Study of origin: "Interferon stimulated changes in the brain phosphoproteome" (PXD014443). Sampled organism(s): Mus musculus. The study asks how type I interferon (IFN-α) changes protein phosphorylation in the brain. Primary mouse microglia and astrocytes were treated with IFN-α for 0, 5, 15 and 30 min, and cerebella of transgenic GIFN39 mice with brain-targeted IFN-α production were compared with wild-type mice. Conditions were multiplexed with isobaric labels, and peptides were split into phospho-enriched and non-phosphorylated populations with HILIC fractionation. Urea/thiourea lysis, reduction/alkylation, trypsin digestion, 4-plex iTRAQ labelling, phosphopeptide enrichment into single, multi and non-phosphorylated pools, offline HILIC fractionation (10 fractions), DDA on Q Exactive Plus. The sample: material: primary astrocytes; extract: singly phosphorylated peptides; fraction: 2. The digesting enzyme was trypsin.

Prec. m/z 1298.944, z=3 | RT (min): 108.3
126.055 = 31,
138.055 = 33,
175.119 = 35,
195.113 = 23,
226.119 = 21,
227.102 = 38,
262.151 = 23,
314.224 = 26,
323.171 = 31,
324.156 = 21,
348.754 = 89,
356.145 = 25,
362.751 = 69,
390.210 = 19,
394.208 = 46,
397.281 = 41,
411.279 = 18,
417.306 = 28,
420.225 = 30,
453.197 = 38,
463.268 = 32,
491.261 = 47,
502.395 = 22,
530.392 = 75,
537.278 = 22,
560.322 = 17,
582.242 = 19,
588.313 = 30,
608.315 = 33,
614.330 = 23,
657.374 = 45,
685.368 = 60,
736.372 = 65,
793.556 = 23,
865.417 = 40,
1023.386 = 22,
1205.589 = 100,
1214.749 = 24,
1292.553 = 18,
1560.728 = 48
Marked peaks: 175.119 = y1, 195.113 = int. PP, 226.119 = int. PQ, 227.102 = int. PE, 262.151 = y2, 314.224 = b3^2, 323.171 = int. PPQ, 324.156 = int. PPE, 356.145 = int. PEE, 362.751 = b4^2, 390.210 = y3, 394.208 = int. PPQA, 411.279 = b5^2, 417.306 = b1, 420.225 = int. PPPQ, 453.197 = int. PPEE, 491.261 = int. PPPQA, 502.395 = a2, 530.392 = b2, 537.278 = y4, 582.242 = int. PPEEE, 588.313 = int. PPPPQA, 608.315 = y5, 614.330 = int. PPPPPQ, 736.372 = y7, 865.417 = y8, 1205.589 = y12, 1214.749 = b9, 1560.728 = y15
Candidate: [+144.1021]-K[+144.1021]LPPPPPQAPPEEENES[+79.9663]EPEEPSGVEGAAFQSR [very likely, 90%]
PTMs: an iTRAQ 4-plex tag on the N-terminus, an iTRAQ 4-plex tag on K1 and phosphorylation on S17
Formula: C161[13C]6H257N42[15N]2O61P
Theoretical neutral mass: 3893.8240 Da
Cleavages seen: 15 of 32
Source protein: Lysine-specific histone demethylase 1A (Kdm1a, Q6ZQ88)
Residues: 151-183
Protein's organism: Mus musculus